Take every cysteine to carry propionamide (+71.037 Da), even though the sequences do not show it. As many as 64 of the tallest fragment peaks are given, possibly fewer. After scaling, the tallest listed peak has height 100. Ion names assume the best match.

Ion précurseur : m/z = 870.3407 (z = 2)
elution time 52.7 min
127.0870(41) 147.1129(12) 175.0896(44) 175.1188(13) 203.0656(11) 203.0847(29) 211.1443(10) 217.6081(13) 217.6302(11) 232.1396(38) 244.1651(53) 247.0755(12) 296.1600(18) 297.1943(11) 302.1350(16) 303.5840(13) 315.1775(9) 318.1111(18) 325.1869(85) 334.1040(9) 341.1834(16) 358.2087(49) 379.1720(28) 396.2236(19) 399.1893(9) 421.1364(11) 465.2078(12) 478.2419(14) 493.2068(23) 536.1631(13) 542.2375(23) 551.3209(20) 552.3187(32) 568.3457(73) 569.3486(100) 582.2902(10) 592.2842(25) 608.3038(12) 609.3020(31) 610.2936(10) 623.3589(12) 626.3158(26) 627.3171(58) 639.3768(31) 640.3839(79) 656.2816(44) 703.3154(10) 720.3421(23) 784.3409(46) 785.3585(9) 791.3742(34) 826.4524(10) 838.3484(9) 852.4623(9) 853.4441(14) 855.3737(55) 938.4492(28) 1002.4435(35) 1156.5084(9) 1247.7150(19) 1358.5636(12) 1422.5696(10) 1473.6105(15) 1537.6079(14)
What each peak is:
855.3737	y7
784.3409	y6
175.0896	a2
656.2816	y5
232.1396	y2
1002.4435	y8
791.3742	y7-CH4SO
203.0847	b2
938.4492	y8-CH4SO
379.1720	y3
592.2842	y5-CH4SO
542.2375	y4
720.3421	y6-CH4SO
493.2068	y8-NH3(2+)
318.1111	b3
478.2419	y4-CH4SO
1537.6079	y12
175.1188	y1
536.1631	internal-DSDW[+31.9898]
1358.5636	y11-CH4SO
421.1364	internal-SDW[+31.9898]
1422.5696	y11
315.1775	y3-CH4SO
334.1040	internal-MDS
1156.5084	y9-CH4SO
838.3484	y7-NH3
Call: AMDSDW[+31.9898]FAQNYM[+15.9949]GR
Reliability: 85%
Modifications: dioxidation on W6 and oxidation on M12 | Chemical formula: C73H102N20O26S2 | Theoretical neutral mass: 1738.6716 Da | Precursor mass error: -2.7 ppm | From protein: Trifunctional enzyme subunit beta, mitochondrial (HADHB, O46629) | Location: 393-406 | Taxon: Bos taurus | Order not shown by the fragments: A1-M2, S4-W6

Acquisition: Sample: Bos taurus. Sample conditions: strain: German Holstein; material: kidney cortex and medulla; medium: total mixed ration, 15% crude protein. The peptides come from proteins digested with trypsin. The measurements were made on Q Exactive HF.